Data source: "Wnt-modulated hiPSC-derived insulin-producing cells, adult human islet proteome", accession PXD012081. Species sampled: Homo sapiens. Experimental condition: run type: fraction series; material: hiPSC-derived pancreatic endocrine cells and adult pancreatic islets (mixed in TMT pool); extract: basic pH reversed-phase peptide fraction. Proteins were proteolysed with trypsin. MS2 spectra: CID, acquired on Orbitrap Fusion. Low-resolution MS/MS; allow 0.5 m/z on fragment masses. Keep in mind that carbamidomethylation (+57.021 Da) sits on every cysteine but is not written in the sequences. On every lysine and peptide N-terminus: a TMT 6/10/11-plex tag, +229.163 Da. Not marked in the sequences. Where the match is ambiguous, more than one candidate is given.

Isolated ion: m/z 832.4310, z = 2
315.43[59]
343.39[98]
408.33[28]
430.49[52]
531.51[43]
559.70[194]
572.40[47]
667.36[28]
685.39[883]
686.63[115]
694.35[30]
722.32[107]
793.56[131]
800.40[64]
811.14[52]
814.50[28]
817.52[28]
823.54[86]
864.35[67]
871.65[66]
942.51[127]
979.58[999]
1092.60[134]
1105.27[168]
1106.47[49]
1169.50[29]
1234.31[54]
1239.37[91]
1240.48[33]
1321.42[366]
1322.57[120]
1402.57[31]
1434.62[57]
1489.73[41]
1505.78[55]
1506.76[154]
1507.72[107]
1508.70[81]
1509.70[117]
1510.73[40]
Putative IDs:
1) ISEYAADIFYSR - 99%
Modified residues: only the fixed ones
Monoisotopic mass: 1662.8456 Da
Intensity explained: 76%
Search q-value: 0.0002
Taxon: Homo sapiens
Residues whose order the peaks leave open: F9-Y10
Identified fragments:
979.58  b7+
685.39  y5+
1321.42  y11+
1105.27  y9+
1092.60  b8+
793.56  b5+
942.51  y8+
1322.57  y11+ isotope
722.32  b4+
343.39  b1+
823.54  prec-H2O++
864.35  b6+
871.65  y7+
800.40  y6+
315.43  a1+
430.49  b2+
1106.47  y9+ isotope
572.40  y4+
531.51  a3+
1489.73  b11+
1402.57  b10+
694.35  a4+
667.36  y5-H2O+
408.33  y3-NH3+